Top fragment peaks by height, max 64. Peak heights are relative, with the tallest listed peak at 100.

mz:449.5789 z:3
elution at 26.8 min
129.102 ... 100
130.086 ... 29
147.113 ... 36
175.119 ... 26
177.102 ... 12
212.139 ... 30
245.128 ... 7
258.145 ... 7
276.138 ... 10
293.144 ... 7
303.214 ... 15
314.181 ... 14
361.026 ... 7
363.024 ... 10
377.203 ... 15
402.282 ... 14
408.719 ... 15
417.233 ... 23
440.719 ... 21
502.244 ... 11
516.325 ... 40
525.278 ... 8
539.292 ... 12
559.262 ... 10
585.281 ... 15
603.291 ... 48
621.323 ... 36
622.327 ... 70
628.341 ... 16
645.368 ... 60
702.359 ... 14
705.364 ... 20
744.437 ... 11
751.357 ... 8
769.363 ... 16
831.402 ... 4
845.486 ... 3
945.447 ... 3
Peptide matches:
1) M(ox)RPTTVENVKR | 0.99
Monoisotopic mass: 1345.7136 Da
Share of listed intensity explained: 39%
Backbone bonds with an ion: 7 of 10
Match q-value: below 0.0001
From protein: Bifunctional 3'-5' exonuclease/ATP-dependent helicase WRN (WRN, Q14191)
Peak annotations: 175.12 is y1, 293.14 is b5-H2O 2+, 303.21 is y2, 314.18 is y5-H2O 2+, 402.28 is y3, 502.24 is b4, 516.33 is y4, 539.29 is b5-CH4SO, 585.28 is b5-H2O, 603.29 is b5, 628.34 is y5-NH3, 645.37 is y5, 702.36 is b6, 744.44 is y6, 831.40 is b7, 845.49 is y7, 945.45 is b8

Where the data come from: The sample material stems from Homo sapiens. The sample: strain: MDA-MB-231; material: cell lysate; extract: RNA pull-down with biotinylated antisense probe, on-bead tryptic digest. The proteins underwent trypsin digestion. These are HCD spectra acquired on Orbitrap Exploris 480.